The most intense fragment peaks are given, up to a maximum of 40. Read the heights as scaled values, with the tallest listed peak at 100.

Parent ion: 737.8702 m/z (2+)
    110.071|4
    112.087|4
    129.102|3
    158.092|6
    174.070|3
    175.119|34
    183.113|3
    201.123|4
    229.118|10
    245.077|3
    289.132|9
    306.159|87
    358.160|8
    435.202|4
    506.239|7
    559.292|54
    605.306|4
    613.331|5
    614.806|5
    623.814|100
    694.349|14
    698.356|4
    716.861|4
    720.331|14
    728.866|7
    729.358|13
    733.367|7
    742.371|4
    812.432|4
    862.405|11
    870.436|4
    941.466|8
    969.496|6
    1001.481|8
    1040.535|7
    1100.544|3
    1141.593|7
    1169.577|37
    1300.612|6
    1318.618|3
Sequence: LDEVREQVAEMR (confident, 99%)
PTMs: none; Matched intensity: 87%; Cleavages seen: 9 of 11; From protein: Apolipoprotein E (NOP53, A0ABI7Y5R7); Protein positions: 449-460; Taxon: Felis catus; Residues whose order the peaks leave open: L1-D2, V4-R5
Peak assignments:
175.119,y1
306.159,y2
435.202,y3
506.239,y4
605.306,y5
733.367,y6
862.405,y7
559.292,y9++
623.814,y10++
229.118,b2
358.160,b3
613.331,b5
742.371,b6
870.436,b7
969.496,b8
1040.535,b9
1169.577,b10
1300.612,b11
158.092,y1-NH3
289.132,y2-NH3
1001.481,y8-NH3
1100.544,y9-NH3
614.806,y10-H2O++
201.123,a2
728.866,precursor-H2O++
729.358,precursor-NH3++
245.077,internal-DE
112.087,R-NH3 immonium

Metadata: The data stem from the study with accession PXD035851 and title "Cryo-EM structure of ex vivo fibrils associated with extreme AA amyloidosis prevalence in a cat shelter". This one is from Felis catus. Proteolysis was carried out with trypsin. These are HCD spectra acquired on Q Exactive.